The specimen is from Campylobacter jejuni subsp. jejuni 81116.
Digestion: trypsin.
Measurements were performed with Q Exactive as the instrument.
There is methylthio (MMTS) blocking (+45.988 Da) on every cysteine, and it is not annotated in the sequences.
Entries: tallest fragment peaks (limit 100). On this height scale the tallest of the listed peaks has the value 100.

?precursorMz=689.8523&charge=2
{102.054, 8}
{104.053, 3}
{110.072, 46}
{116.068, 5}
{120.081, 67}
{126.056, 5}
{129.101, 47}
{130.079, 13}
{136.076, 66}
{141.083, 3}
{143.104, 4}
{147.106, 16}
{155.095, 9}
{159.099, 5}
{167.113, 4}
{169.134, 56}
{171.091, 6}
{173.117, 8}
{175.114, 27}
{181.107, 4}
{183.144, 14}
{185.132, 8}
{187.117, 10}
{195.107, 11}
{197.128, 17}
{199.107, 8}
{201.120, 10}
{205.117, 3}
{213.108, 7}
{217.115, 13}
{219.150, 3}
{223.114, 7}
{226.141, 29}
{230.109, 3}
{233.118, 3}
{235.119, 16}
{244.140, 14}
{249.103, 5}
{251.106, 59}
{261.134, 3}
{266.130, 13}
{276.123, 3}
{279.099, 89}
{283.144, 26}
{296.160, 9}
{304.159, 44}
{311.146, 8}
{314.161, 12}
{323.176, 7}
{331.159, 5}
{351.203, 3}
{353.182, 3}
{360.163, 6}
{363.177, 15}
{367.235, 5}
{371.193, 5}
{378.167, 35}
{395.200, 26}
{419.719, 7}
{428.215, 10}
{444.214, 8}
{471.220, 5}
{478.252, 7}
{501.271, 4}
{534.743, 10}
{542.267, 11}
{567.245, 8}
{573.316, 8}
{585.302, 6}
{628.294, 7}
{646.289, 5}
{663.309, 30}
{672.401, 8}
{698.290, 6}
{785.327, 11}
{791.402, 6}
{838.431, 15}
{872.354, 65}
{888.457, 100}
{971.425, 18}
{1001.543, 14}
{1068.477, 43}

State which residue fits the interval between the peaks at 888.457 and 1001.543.
The gap amounts to 113.086; the matching residue is leucine or isoleucine (L/I) at residue mass 113.084.

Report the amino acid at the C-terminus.
Arginine [R].

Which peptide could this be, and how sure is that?
* DYVIPKPFDER (very high, 99%)

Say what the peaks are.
{"102.054": "Imm-E", "120.081": "Imm-F", "136.076": "Imm-Y", "251.106": "a2", "279.099": "b2", "304.159": "y2", "378.167": "b3", "501.271": "y8++", "585.302": "int. PKPFD", "646.289": "y5-NH3", "663.309": "y5", "791.402": "y6", "888.457": "y7", "1001.543": "y8"}
Probable co-eluting peptide: FYPVSSMGDYGR/2 at m/z 689.81, with y6 698.290, y7 785.327, y8 872.354, y9 971.425, y10 1068.477